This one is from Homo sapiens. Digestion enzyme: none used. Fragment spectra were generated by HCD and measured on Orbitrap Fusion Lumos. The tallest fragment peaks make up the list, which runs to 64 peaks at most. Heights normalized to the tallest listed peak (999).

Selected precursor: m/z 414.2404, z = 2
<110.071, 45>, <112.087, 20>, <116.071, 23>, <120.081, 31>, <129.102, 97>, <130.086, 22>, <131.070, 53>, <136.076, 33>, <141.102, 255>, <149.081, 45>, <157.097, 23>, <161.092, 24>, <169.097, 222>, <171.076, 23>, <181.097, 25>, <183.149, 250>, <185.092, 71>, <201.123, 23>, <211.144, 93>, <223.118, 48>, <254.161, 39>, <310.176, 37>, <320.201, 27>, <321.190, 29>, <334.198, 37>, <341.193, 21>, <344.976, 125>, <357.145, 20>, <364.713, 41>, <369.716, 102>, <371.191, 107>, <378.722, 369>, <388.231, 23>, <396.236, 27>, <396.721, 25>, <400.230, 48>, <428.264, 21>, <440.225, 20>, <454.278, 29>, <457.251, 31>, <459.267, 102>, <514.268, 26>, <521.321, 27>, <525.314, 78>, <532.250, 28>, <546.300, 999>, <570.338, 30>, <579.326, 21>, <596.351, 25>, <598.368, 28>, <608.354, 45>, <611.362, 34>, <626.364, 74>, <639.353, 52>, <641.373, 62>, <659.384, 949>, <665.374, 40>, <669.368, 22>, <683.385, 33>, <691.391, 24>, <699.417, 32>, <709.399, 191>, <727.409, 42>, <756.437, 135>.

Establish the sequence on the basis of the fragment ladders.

Precursor m/z = 414.2404, charge = 2+, neutral mass = 826.466 Da.

Reading the y ions from the C-terminus, with water plus a proton (19.018) as the start:
y2 161.092: +142.074 = a mass that would fit A + A
y4 388.231: +227.139 = possibly A + R, or L/I + N, or Q + V
y5 459.267: +71.036 = A
y6 546.300: +87.033 = S
y7 659.384: +113.084 = L/I
y8 756.437: +97.053 = P
Step from the final y ion to the whole peptide (MH+): 71.04 = A

Starting from a proton (1.007), the b series reads from the N-terminus:
b2 169.097: +168.090 = possibly A + P
b? 596.351: +427.254 = a stretch of undetermined residues
What is left from the last b ion to MH+ less water: 213.11 = possibly G + R, or N + V

b 596.351 plus y 388.231 differs from the neutral mass plus two protons by 156.10 = R
b 596.351 plus y 161.092 differs from the neutral mass plus two protons by 71.04 = A

These steps get as far as APLSARA<142.074>, leaving the gaps open. L is written for L/I.

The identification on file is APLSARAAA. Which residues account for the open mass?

142.074 = AA (calculated 142.074)
Its calculated mass is 826.466 Da, and the precursor gives 826.466.

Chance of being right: 0.99
Peak annotations: 112.087 is R-17 immonium, 141.102 is a2, 161.092 is y2, 169.097 is b2, 183.149 is int PL-28, 201.123 is int LS, 211.144 is int PL, 321.190 is y7-18^2+, 334.198 is b7^2+, 369.716 is b8^2+, 378.722 is y8^2+, 388.231 is y4, 428.264 is int LSAR, 459.267 is y5, 525.314 is int PLSAR, 546.300 is y6, 579.326 is b6-17, 596.351 is b6, 641.373 is y7-18, 659.384 is y7, 756.437 is y8